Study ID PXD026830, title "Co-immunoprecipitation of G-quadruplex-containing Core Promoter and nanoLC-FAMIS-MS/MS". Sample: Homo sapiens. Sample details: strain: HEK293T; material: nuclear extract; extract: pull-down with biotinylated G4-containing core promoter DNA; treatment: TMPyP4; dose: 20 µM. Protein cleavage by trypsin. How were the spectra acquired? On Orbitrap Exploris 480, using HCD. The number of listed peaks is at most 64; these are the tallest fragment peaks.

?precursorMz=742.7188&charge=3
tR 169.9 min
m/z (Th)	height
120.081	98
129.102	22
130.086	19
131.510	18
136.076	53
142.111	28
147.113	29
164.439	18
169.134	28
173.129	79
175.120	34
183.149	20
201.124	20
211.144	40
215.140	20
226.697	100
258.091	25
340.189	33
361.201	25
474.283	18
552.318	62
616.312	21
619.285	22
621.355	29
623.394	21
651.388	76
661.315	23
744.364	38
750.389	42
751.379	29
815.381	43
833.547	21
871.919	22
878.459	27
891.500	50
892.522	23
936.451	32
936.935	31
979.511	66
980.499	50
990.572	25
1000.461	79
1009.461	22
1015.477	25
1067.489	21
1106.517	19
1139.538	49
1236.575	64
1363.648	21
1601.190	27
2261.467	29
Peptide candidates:
#1 VPPFPLPLEPC(+57.02)TQEFLWR [99%]
PTMs: carbamidomethylation on C11; Elemental formula: C107H156N24O26S; Theoretical neutral mass: 2225.1343 Da; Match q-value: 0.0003; Protein: General transcription factor 3C polypeptide 1 (GTF3C1, Q12789); Residues: 32-49; Measured neutral mass: 2225.135 Da
Marked peaks:
y1 +R: 175.120
y2 +W: 361.201
y3 +L: 474.283
y4 +F: 621.355
y5 +E: 750.389
y6 +Q: 878.459
y7 +T: 979.511
y8 +C(+57.02): 1139.538
y9 +P: 1236.575
b6: 651.388
b9 +PLE: 990.572
a2: 169.134
a6: 623.394
int. PLE: 340.189
int. PPFPL: 552.318
imm F: 120.081